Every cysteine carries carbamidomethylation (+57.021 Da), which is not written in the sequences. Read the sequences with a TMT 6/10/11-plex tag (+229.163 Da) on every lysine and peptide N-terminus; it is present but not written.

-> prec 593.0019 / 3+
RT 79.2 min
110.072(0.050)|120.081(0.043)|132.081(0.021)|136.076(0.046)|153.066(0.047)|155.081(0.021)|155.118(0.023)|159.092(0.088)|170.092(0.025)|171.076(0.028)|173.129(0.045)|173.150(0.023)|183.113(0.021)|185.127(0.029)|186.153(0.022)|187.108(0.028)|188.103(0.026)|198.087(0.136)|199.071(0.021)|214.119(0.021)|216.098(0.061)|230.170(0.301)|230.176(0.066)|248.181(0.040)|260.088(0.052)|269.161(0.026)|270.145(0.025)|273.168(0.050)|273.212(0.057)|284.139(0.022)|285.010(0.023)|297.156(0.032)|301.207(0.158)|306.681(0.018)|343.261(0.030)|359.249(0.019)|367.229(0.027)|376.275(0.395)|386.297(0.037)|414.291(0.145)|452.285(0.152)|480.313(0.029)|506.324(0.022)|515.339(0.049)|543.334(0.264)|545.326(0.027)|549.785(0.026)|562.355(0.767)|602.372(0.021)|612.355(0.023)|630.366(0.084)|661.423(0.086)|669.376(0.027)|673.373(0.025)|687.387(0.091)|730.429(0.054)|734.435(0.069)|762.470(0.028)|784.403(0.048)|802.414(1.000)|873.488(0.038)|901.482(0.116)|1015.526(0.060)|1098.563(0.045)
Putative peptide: ALESGDVNTVWK (0.99)
Molecular formula: C74[13C]8H131N17[15N]2O24; Error: +0.9 ppm; Intensity explained: 79%; Bond coverage: 11 of 11; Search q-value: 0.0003; Protein's organism: Homo sapiens; Order not fixed by the main ion series: none
Ions assigned:
110.072(0.050) = n/a|120.081(0.043) = n/a|132.081(0.021) = n/a|136.076(0.046) = n/a|153.066(0.047) = n/a|155.081(0.021) = n/a|155.118(0.023) = n/a|159.092(0.088) = imm(W)|170.092(0.025) = n/a|171.076(0.028) = n/a|173.129(0.045) = n/a|173.150(0.023) = n/a|183.113(0.021) = n/a|185.127(0.029) = n/a|186.153(0.022) = n/a|187.108(0.028) = n/a|188.103(0.026) = int. NT-CO|198.087(0.136) = int. NT-H2O|199.071(0.021) = n/a|214.119(0.021) = int. VN|216.098(0.061) = int. NT|230.170(0.301) = whole tag|230.176(0.066) = n/a|248.181(0.040) = n/a|260.088(0.052) = int. SGD|269.161(0.026) = n/a|270.145(0.025) = n/a|273.168(0.050) = y2-NH3²⁺|273.212(0.057) = a1|284.139(0.022) = n/a|285.010(0.023) = n/a|297.156(0.032) = n/a|301.207(0.158) = b1|306.681(0.018) = n/a|343.261(0.030) = n/a|359.249(0.019) = y1-NH3|367.229(0.027) = n/a|376.275(0.395) = y1|386.297(0.037) = a2|414.291(0.145) = b2|452.285(0.152) = n/a|480.313(0.029) = n/a|506.324(0.022) = n/a|515.339(0.049) = a3|543.334(0.264) = b3|545.326(0.027) = y2-NH3|549.785(0.026) = n/a|562.355(0.767) = y2|602.372(0.021) = a4|612.355(0.023) = b4-H2O|630.366(0.084) = b4|661.423(0.086) = y3|669.376(0.027) = b5-H2O|673.373(0.025) = n/a|687.387(0.091) = b5|730.429(0.054) = n/a|734.435(0.069) = n/a|762.470(0.028) = y4|784.403(0.048) = b6-H2O|802.414(1.000) = b6|873.488(0.038) = a7|901.482(0.116) = b7|1015.526(0.060) = b8|1098.563(0.045) = b9-H2O

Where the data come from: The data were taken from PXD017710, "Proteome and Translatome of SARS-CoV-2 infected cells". Sample origin: Homo sapiens. Proteins were subjected to digestion with trypsin. The fragmentation method was HCD, and the measurements were made on Q Exactive HF.